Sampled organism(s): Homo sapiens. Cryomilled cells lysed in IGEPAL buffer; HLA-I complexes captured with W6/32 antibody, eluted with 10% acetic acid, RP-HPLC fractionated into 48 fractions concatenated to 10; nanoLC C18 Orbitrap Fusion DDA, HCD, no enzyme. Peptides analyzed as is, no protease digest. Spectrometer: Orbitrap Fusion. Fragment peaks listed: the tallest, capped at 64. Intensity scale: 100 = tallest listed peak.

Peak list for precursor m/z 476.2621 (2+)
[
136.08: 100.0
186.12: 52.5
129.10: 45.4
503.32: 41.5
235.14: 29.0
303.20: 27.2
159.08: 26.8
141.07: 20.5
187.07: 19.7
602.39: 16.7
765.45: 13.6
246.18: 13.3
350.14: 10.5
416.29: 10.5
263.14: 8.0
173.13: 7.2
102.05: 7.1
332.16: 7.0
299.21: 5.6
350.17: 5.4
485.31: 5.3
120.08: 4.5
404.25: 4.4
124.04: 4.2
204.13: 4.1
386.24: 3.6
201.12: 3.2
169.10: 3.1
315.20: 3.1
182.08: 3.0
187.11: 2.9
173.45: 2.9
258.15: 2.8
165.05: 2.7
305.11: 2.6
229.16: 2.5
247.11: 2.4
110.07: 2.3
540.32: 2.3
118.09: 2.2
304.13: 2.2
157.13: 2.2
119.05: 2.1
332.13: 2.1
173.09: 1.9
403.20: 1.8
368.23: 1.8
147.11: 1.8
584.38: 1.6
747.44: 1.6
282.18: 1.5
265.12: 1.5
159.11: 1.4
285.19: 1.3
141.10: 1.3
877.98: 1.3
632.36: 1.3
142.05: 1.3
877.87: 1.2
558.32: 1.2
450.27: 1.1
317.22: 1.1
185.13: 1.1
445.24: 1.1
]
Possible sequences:
#1 GEYVSLGKV [99%]
Mods: none | Precursor mass error: +2.5 ppm | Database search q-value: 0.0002 | Measured neutral mass: 950.510 Da
Peak labels: 136.08: Imm-Y | 186.12: GK internal | 503.32: y5 | 235.14: YV-CO internal | 303.20: y3 | 159.08: a2 | 187.07: b2 | 602.39: y6 | 765.45: y7 | 246.18: y2 | 350.14: b3 | 416.29: y4 | 263.14: YV internal | 173.13: SL-CO internal | 102.05: Imm-E | 332.16: YVS-H2O internal | 299.21: LGK internal | 350.17: YVS internal | 485.31: y5-H2O | 386.24: SLGK internal | 201.12: SL internal | 169.10: VS-H2O internal | 187.11: VS internal | 258.15: SLG internal | 229.16: y2-NH3 | 118.09: y1 | 332.13: b3-H2O | 584.38: y6-H2O | 747.44: y7-H2O | 159.11: VS-CO internal | 285.19: y3-H2O